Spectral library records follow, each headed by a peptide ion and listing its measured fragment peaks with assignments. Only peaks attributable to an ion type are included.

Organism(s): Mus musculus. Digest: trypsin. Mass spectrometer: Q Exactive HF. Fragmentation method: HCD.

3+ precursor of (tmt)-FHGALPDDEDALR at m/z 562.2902
m/z 157.133 intensidad 10 (internal AL-28)
m/z 158.092 intensidad 19 (y1-17)
m/z 175.119 intensidad 93 (y1)
m/z 185.092 intensidad 17 (internal PD-28)
m/z 185.128 intensidad 9 (internal AL)
m/z 195.088 intensidad 9 (internal HG)
m/z 213.087 intensidad 21 (internal PD)
m/z 230.170 intensidad 89 (cleaved tag)
m/z 231.061 intensidad 10 (internal DD)
m/z 245.077 intensidad 9 (internal DE)
m/z 257.652 intensidad 100 (b2^2+)
m/z 266.125 intensidad 6 (internal HGA)
m/z 271.177 intensidad 12 (y2-17)
m/z 286.163 intensidad 97 (b3^2+)
m/z 288.203 intensidad 10 (y2)
m/z 321.682 intensidad 17 (b4^2+)
m/z 328.114 intensidad 27 (internal PDD)
m/z 342.213 intensidad 6 (y3-17)
m/z 349.243 intensidad 25 (a1)
m/z 359.240 intensidad 90 (y3)
m/z 360.104 intensidad 17 (internal DDE)
m/z 377.238 intensidad 78 (b1)
m/z 431.140 intensidad 6 (internal DEDA)
m/z 457.156 intensidad 12 (internal PDDE)
m/z 457.240 intensidad 7 (y4-17)
m/z 474.267 intensidad 26 (y4)
m/z 486.302 intensidad 14 (a2)
m/z 514.298 intensidad 30 (b2)
m/z 543.323 intensidad 8 (a3)
m/z 571.319 intensidad 93 (b3)
m/z 572.183 intensidad 13 (internal PDDED)
m/z 585.299 intensidad 9 (y5-18)
m/z 603.310 intensidad 47 (y5)
m/z 614.361 intensidad 52 (a4)
m/z 642.356 intensidad 61 (b4)
m/z 643.220 intensidad 6 (internal PDDEDA)
m/z 718.337 intensidad 55 (y6)
m/z 816.336 intensidad 6 (y7-17)
m/z 833.363 intensidad 50 (y7)
m/z 930.416 intensidad 55 (y8)
Confidence: 99%

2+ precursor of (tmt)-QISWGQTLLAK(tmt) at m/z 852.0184
m/z 159.092 intensidad 3 (W immonium)
m/z 230.170 intensidad 100 (cleaved tag)
m/z 330.233 intensidad 24 (a1)
m/z 358.228 intensidad 56 (b1)
m/z 376.275 intensidad 55 (y1)
m/z 443.317 intensidad 8 (a2)
m/z 447.313 intensidad 22 (y2)
m/z 471.312 intensidad 20 (b2)
m/z 540.334 intensidad 5 (b3-18)
m/z 558.345 intensidad 22 (b3)
m/z 560.399 intensidad 16 (y3)
m/z 673.479 intensidad 4 (y4)
m/z 774.526 intensidad 3 (y5)
m/z 801.447 intensidad 2 (b5)
m/z 929.502 intensidad 3 (b6)
m/z 1030.552 intensidad 4 (b7)
m/z 1125.630 intensidad 3 (b8-18)
Confidence: 99%

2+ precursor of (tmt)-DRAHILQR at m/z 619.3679
m/z 158.092 intensidad 18 (y1-17)
m/z 175.119 intensidad 100 (y1)
m/z 209.104 intensidad 11 (internal AH)
m/z 230.170 intensidad 40 (cleaved tag)
m/z 242.150 intensidad 5 (internal LQ)
m/z 286.151 intensidad 11 (y2-17)
m/z 303.178 intensidad 6 (y2)
m/z 322.187 intensidad 5 (internal AHI)
m/z 345.197 intensidad 15 (b1)
m/z 346.688 intensidad 13 (b4-17^2+)
m/z 355.201 intensidad 5 (b4^2+)
m/z 416.261 intensidad 4 (y3)
m/z 447.275 intensidad 14 (y7^2+)
m/z 459.277 intensidad 20 (b6-18^2+)
m/z 468.285 intensidad 5 (b6^2+)
m/z 501.298 intensidad 5 (b2)
m/z 555.309 intensidad 15 (b3-17)
m/z 610.856 intensidad 23 (precursor-17^2+)
m/z 666.404 intensidad 6 (y5)
m/z 692.368 intensidad 40 (b4-17)
m/z 709.394 intensidad 6 (b4)
m/z 737.441 intensidad 19 (y6)
m/z 805.452 intensidad 10 (b5-17)
m/z 876.515 intensidad 10 (y7-17)
m/z 918.535 intensidad 4 (b6-17)
Confidence: 90%

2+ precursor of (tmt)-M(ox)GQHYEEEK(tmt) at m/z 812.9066
m/z 230.170 intensidad 100 (cleaved tag)
m/z 323.146 intensidad 5 (internal GQH)
m/z 370.228 intensidad 11 (b2-64)
m/z 376.275 intensidad 33 (y1)
m/z 377.205 intensidad 4 (b1)
m/z 498.287 intensidad 29 (b3-64)
m/z 505.319 intensidad 22 (y2)
m/z 532.267 intensidad 3 (y6^2+)
m/z 562.286 intensidad 4 (b3)
m/z 616.352 intensidad 5 (y3-18)
m/z 634.362 intensidad 23 (y3)
m/z 635.346 intensidad 29 (b4-64)
m/z 745.393 intensidad 7 (y4-18)
m/z 763.404 intensidad 28 (y4)
m/z 780.907 intensidad 45 (precursor-64^2+)
m/z 798.410 intensidad 15 (b5-64)
m/z 926.468 intensidad 34 (y5)
m/z 927.457 intensidad 18 (b6-64)
m/z 1056.495 intensidad 13 (b7-64)
m/z 1063.526 intensidad 17 (y6)
m/z 1185.539 intensidad 9 (b8-64)
m/z 1248.608 intensidad 11 (y8)
Confidence: 99%